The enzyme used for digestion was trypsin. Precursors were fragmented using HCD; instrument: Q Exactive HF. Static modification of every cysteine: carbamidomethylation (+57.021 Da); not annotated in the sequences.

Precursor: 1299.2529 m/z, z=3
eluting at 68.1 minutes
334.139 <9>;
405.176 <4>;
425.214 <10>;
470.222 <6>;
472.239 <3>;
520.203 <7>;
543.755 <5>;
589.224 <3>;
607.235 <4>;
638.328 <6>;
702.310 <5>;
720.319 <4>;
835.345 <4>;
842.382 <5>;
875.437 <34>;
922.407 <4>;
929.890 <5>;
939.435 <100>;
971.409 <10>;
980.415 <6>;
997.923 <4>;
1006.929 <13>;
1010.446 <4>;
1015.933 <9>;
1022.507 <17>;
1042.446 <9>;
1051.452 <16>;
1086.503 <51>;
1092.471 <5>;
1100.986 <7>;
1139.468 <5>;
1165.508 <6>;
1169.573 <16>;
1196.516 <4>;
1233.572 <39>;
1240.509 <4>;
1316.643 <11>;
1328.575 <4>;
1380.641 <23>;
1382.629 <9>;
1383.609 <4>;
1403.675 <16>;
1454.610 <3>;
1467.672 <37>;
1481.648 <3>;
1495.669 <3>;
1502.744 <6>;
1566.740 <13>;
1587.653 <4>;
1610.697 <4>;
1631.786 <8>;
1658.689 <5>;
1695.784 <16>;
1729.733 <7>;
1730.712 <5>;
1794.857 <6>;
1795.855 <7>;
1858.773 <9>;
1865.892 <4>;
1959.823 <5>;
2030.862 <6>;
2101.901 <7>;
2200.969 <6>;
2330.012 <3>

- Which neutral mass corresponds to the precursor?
  Neutral mass = 3 × (m/z − 1.00728) = 3894.737 Da.

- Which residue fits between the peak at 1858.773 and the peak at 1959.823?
  The peaks are 101.050 apart, matching threonine (T) with residue mass 101.048.

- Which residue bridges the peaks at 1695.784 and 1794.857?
  Here the gap is 99.073, a match for valine (V) with its residue mass of 99.068.

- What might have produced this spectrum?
  ADFADSIDAN[Deamidated]AVHGSDAAETAAVEVSFFFPGM[Oxidation]NVYSR - high

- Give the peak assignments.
  334.139  b3
405.176  b4
425.214  y3
470.222  y8++
520.203  b5
543.755  y9++
589.224  b6-H2O
607.235  b6
638.328  y5
702.310  b7-H2O
720.319  b7
835.345  b8
842.382  y7
875.437  y8-CH4SO
922.407  y8-NH3
929.890  b19++
939.435  y8
971.409  b20-H2O++
980.415  b20++
1006.929  b21-H2O++
1015.933  b21++
1022.507  y9-CH4SO
1042.446  b22-H2O++
1051.452  b22++
1086.503  y9
1092.471  b23-NH3++
1100.986  b23++
1165.508  b24++
1169.573  y10-CH4SO
1233.572  y10
1316.643  y11-CH4SO
1328.575  b13
1380.641  y11
1403.675  y12-CH4SO
1454.610  b15-H2O
1467.672  y12
1502.744  y13-CH4SO
1566.740  y13
1587.653  b16
1631.786  y14-CH4SO
1658.689  b17
1695.784  y14
1729.733  b18
1794.857  y15
1795.855  y15 iso1
1858.773  b19
1865.892  y16
1959.823  b20
2030.862  b21
2101.901  b22
2200.969  b23
2330.012  b24

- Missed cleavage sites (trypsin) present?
  No, none.